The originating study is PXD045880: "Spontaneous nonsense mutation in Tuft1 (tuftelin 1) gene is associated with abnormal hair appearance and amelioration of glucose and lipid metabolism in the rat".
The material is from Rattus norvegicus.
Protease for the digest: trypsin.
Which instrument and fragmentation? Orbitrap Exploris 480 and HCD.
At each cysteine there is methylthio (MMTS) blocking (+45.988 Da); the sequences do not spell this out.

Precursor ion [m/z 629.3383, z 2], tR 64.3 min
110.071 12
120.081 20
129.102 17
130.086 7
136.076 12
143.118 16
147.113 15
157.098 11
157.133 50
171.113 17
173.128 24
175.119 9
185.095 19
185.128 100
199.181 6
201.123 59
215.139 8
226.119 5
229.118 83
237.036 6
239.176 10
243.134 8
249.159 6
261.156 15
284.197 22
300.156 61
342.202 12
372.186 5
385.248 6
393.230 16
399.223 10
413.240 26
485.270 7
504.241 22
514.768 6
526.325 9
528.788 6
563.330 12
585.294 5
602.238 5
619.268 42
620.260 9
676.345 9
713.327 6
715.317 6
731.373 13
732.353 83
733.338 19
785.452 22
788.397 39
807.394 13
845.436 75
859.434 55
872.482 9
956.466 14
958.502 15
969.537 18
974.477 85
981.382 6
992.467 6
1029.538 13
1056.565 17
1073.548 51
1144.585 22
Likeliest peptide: LAVEILDNENK
Certainty: firm, 99%
Other possibilities: nothing close
PTMs: none
Precursor mass error: +0.6 ppm
Bonds covered: 9 of 10
Protein: Interferon-induced, double-stranded RNA-activated protein kinase (Eif2ak2, Q63184)
Species: Rattus norvegicus
Order not shown by the fragments: N8-E9
Labelled peaks: y_1-H2O 129.102, y_1-NH3 130.086, int. AV-CO 143.118, y_1 147.113, a_2 157.133, int. AV 171.113, b_2 185.128, int. VE-CO 201.123, int. EI-CO 215.139, int. VE 229.118, int. EI 243.134, y_2 261.156, b_3 284.197, int. AVE 300.156, int. VEI 342.202, y_3-H2O 372.186, a_4 385.248, b_4 413.240, y_4 504.241, b_5 526.325, y_5-NH3 602.238, y_5 619.268, y_6 732.353, y_7 845.436, y_8-H2O 956.466, y_8 974.477, y_9 1073.548, y_10 1144.585